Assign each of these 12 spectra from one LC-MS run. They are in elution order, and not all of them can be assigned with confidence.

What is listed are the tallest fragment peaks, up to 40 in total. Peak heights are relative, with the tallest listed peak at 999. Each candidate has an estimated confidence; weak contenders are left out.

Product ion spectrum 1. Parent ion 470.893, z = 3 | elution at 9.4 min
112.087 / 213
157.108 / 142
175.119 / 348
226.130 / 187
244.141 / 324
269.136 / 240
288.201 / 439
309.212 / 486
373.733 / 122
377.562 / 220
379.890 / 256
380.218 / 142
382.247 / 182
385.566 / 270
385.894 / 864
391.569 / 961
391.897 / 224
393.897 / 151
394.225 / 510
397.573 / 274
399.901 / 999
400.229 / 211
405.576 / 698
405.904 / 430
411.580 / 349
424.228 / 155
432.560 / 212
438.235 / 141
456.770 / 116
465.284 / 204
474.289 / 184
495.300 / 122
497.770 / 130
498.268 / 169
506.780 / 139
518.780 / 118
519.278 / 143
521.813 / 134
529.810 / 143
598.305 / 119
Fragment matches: none
What it could be: not identified

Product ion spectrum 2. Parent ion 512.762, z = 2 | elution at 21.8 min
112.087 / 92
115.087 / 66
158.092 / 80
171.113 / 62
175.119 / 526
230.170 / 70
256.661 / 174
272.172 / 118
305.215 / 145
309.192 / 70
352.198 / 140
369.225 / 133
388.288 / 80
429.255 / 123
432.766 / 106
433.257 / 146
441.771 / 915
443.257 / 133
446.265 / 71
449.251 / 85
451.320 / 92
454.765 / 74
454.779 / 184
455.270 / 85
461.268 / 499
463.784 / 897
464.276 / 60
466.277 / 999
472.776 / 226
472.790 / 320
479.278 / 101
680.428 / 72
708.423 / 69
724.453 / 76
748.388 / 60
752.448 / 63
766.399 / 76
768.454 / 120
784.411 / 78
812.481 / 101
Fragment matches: none
What it could be: unidentified

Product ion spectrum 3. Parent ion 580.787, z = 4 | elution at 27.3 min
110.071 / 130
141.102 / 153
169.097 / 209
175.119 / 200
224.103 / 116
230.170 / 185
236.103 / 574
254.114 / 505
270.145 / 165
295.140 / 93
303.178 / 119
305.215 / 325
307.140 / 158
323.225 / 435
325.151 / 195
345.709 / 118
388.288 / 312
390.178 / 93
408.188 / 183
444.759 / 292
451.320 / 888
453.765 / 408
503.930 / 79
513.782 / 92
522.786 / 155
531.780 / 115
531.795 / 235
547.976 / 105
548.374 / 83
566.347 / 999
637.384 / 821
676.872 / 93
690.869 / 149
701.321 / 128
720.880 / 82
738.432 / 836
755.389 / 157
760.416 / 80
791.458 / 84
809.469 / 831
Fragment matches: none
What it could be: no confident match

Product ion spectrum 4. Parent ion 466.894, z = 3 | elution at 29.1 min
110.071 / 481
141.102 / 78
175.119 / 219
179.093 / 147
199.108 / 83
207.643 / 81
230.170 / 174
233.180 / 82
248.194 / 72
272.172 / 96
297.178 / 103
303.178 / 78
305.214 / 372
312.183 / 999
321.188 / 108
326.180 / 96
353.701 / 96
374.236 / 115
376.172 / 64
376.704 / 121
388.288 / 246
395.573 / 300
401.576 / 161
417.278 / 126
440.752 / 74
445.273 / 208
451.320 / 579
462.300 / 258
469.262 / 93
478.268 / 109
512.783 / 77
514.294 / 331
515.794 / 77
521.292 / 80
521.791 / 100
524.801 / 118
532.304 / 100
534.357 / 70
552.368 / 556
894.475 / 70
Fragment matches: none
What it could be: none found

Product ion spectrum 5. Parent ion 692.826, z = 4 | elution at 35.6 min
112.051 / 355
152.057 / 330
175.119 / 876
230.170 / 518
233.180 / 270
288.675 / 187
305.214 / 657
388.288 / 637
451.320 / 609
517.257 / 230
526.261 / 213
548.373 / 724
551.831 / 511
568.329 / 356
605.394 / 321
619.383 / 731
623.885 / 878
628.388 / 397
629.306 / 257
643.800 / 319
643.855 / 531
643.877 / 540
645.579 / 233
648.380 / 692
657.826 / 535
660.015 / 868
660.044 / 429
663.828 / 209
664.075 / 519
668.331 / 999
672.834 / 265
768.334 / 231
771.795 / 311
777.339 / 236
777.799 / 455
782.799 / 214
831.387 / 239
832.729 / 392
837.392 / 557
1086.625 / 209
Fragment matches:
  175.119 y1+ +R
  517.257 y9++
  668.331 precursor-H3PO4++++
  305.214 tag ion
What it could be:
#1 [+304.2071]-T[+79.9663]S[+79.9663]IPGPAQSTMSLDISDEVVTR, probability 35%
#2 another sequence or form, probability 65%

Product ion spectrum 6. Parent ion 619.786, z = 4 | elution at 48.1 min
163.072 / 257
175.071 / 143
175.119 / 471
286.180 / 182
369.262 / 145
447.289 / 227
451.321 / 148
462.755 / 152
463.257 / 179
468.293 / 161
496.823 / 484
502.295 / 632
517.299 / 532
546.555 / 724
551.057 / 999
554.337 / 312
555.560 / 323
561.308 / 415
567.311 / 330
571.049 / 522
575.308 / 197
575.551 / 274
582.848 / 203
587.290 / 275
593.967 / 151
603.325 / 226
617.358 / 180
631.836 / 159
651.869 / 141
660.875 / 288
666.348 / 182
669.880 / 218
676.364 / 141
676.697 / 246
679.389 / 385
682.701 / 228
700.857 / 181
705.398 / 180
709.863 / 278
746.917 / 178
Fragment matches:
  175.119 y1+ +R
  502.295 b2-H3PO4+
What it could be:
#1 [+304.2071]-QS[+79.9663]PARASVASQSSYC[+57.0215]YSSR, probability 10%
#2 [+304.2071]-QSPARASVASQSSY[+79.9663]C[+57.0215]YSSR, probability 10%
#3 [+304.2071]-QSPARASVASQSSYC[+57.0215]Y[+79.9663]SSR, probability 5%
#4 [+304.2071]-QSPARASVASQSSYC[+57.0215]YSS[+79.9663]R, probability 5%
#5 another sequence or form, probability 70%
Positional isomers that this scan does not fully resolve.

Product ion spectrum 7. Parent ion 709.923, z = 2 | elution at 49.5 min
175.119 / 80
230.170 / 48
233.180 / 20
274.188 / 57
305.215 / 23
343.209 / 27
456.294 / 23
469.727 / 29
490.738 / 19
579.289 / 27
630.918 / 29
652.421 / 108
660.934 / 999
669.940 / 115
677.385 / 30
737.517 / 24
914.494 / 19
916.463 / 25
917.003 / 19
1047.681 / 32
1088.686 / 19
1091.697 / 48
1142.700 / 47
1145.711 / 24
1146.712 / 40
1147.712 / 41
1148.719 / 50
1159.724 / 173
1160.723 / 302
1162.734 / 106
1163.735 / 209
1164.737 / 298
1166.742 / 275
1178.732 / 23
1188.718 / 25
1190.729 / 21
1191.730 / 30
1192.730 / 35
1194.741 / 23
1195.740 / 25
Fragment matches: none
What it could be: no peptide assigned

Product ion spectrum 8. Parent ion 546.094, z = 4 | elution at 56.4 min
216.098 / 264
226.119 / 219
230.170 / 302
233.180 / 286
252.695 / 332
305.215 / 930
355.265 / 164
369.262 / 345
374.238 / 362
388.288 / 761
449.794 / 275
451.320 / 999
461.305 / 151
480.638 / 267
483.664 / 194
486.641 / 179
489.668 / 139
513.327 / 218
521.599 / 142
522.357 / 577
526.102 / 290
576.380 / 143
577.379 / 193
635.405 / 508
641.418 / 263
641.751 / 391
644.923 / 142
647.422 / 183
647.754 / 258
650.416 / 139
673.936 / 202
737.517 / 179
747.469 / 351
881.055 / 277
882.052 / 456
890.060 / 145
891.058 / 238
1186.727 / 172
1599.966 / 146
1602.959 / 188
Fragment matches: none
What it could be: none found

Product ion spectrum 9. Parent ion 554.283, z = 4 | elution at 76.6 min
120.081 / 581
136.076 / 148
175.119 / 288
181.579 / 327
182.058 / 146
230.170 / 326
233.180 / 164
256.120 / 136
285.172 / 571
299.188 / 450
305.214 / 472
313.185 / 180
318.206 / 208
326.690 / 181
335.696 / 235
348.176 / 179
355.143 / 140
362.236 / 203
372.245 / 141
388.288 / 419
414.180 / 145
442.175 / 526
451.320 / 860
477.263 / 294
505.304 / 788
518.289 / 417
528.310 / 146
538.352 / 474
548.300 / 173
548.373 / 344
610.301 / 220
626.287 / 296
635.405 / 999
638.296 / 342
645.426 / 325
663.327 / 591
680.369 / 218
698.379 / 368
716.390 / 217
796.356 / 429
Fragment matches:
  451.320 y1+ +K[+304.2071]
  548.373 y2+ +P
  645.426 y3+ +P
  120.081 imm(F)
  305.214 tag ion
What it could be:
#1 [+42.0106]-M[+15.9949]S[+79.9663]TLLLNLDFGEPPPK[+304.2071], probability 25%
#2 [+42.0106]-M[+15.9949]ST[+79.9663]LLLNLDFGEPPPK[+304.2071], probability 15%
#3 another sequence or form, probability 60%
Positional isomers that this scan does not fully resolve.

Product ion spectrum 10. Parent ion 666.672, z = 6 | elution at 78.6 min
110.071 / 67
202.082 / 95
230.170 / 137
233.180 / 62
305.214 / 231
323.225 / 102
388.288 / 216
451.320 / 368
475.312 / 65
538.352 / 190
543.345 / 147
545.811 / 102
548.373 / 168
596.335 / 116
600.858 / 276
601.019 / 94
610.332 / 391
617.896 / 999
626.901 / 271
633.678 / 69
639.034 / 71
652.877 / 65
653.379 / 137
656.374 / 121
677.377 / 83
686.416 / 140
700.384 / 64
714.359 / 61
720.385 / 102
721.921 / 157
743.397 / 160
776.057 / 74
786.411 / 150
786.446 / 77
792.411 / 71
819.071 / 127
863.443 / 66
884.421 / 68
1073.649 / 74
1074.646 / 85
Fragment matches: none
What it could be: unknown

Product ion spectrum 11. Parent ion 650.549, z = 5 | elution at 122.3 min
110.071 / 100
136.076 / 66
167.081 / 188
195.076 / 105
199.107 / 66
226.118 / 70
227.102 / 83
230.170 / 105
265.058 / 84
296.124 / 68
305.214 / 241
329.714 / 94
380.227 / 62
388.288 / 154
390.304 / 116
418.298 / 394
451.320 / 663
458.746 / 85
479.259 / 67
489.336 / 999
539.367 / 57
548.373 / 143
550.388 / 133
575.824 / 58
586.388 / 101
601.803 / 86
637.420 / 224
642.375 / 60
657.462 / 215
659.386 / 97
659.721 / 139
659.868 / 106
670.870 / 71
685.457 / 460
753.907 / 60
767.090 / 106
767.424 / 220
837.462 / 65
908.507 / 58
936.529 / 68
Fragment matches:
  451.320 y1+ +K[+304.2071]
  418.298 b1+ +[+304.2071]-L
  489.336 b2+ +A
  586.388 b3+ +P
  685.457 b4+ +V
  390.304 a1+
  657.462 a4+
  226.118 QP internal
  110.071 imm(H)
  305.214 tag ion
What it could be:
#1 [+304.2071]-LAPVDAVVGESADFEC[+57.0215]HVTGTQPIK[+304.2071], probability 50%
#2 another sequence or form, probability 50%

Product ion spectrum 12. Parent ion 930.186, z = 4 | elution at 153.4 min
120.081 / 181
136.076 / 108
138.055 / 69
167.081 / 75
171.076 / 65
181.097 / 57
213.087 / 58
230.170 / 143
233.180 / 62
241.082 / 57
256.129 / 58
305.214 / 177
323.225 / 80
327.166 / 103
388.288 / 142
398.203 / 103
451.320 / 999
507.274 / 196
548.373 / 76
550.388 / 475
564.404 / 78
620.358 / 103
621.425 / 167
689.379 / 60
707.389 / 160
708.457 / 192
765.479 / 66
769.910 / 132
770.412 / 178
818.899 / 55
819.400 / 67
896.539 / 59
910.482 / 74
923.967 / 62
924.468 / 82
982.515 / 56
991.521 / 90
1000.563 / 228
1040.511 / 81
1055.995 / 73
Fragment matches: none
What it could be: no confident match

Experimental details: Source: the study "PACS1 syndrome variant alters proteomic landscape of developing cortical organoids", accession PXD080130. Source species: Homo sapiens. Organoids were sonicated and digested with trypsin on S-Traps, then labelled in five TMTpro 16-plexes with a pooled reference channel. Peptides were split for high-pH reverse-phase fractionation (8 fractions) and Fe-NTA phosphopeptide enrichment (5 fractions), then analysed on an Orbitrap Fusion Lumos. Sample details: material: cortical organoids. Protein cleavage by trypsin. MS2 spectra: HCD, acquired on Orbitrap Fusion Lumos.